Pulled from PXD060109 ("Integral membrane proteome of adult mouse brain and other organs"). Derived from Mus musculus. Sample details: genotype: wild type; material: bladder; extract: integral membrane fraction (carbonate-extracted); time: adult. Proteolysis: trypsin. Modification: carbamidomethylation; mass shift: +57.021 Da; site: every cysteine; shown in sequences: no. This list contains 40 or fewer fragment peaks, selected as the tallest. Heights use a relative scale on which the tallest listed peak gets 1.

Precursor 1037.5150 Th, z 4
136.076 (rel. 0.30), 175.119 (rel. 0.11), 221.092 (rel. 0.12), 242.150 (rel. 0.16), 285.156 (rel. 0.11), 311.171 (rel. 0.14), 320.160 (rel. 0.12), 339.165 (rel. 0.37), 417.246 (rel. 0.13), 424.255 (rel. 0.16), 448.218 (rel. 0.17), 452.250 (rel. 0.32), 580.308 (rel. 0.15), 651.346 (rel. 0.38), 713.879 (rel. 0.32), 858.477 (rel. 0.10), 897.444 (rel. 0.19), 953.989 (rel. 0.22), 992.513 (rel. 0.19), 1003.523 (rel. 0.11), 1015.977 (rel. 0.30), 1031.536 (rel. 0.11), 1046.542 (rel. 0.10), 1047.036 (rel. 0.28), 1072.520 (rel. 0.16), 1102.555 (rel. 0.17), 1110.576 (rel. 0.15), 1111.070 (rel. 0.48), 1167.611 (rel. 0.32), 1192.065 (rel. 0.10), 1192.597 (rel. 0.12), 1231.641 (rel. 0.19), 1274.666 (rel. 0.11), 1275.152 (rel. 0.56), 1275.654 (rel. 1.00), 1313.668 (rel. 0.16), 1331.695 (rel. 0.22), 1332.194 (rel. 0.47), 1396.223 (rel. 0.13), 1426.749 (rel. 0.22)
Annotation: 1426.749 y12 | 713.879 y12++ | 1015.977 y18++ | 1072.520 y19++ +I | 1313.668 y23++ | 339.165 b3 +[Gln->pyro-Glu]-QNL | 452.250 b4 +L | 580.308 b5 +Q | 651.346 b6 +A | 992.513 b10 | 1192.065 y21-NH3++ | 311.171 a3 | 424.255 a4 | 285.156 VGQ internal
What it could be:
1. [Gln->pyro-Glu]-QNLLQAAGNVGQASGELLQQIGESDTDPHFQDVLMQLAK (0.60)
Observed mass: 4146.031 Da
Probable co-eluting peptide: YGVQLSQIQSVISGFEAQLSDVRADIER, charge 3, m/z 1036.87; its peaks: 175.119 y1 | 221.092 b2 | 320.160 b3 | 417.246 y3 | 448.218 b4 | 858.477 y7